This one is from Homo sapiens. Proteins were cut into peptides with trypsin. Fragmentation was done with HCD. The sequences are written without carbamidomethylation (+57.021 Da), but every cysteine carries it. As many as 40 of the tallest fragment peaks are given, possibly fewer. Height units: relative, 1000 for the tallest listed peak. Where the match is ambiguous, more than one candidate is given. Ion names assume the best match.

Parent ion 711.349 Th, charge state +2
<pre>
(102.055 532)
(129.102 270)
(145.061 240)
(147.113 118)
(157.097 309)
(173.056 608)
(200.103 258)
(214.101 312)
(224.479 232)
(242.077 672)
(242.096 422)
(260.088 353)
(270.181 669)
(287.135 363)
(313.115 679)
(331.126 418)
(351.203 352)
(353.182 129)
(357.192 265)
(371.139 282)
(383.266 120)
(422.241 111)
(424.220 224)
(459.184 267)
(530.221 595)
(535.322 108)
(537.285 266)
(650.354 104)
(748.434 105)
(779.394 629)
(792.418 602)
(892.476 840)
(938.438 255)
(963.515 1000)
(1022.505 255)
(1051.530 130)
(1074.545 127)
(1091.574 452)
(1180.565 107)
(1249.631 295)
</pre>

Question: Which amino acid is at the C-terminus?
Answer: The residue is lysine (K).

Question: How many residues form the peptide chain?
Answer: Number of residues: 13.

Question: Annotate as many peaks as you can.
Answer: 147.113 y1 +K, 351.203 y3 +GF, 422.241 y4 +A, 535.322 y5 +L, 650.354 y6 +D, 779.394 y7 +E, 892.476 y8 +I, 963.515 y9 +A, 1091.574 y10 +Q, 173.056 b1 +(carb)-E, 260.088 b2 +S, 331.126 b3 +A, 459.184 b4 +Q, 530.221 b5 +A, 129.102 y1-H2O, 1074.545 y10-NH3, 537.285 y10-H2O^2, 242.077 b2-H2O, 313.115 b3-H2O, 145.061 a1, 200.103 internal AQ, 287.135 internal SAQ, 102.055 Imm-E

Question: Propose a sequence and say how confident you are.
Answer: (carb)-ESAQAIEDLAGFK, probability 99%

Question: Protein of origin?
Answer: Proliferation marker protein Ki-67 (MKI67, P46013), residues 2792 to 2804.

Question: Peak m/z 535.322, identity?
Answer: Peak m/z 535.322 -> y5: the last 5 residues (LAGFK), charge 1+.